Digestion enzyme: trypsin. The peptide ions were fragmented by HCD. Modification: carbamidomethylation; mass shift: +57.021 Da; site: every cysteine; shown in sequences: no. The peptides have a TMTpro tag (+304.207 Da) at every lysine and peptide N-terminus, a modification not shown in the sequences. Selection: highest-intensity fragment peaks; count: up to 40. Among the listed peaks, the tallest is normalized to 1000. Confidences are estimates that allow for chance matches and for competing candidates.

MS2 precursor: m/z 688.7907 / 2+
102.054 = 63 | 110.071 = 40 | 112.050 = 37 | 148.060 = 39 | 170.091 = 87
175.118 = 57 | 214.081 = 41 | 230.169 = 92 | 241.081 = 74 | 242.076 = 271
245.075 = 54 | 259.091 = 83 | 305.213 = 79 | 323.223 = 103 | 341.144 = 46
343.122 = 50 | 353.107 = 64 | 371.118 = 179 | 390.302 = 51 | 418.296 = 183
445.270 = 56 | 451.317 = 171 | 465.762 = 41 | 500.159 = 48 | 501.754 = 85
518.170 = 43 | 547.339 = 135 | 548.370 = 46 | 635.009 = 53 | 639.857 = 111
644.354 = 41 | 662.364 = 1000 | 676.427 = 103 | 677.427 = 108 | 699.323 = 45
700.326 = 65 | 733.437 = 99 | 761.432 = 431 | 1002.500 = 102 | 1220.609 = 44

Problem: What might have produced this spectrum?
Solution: IEDVGS[Phospho]DEE - 99%

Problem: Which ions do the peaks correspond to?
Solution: 102.054: E immonium | 148.060: y1 | 245.075: int ED | 259.091: y2-H2O | 305.213: intact tag | 390.302: a1 | 418.296: b1 | 518.170: y5-H3PO4 | 547.339: b2 | 644.354: b3-H2O | 662.364: b3 | 733.437: a4 | 761.432: b4 | 1002.500: b7-H3PO4

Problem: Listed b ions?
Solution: b1, b2, b3 and b4.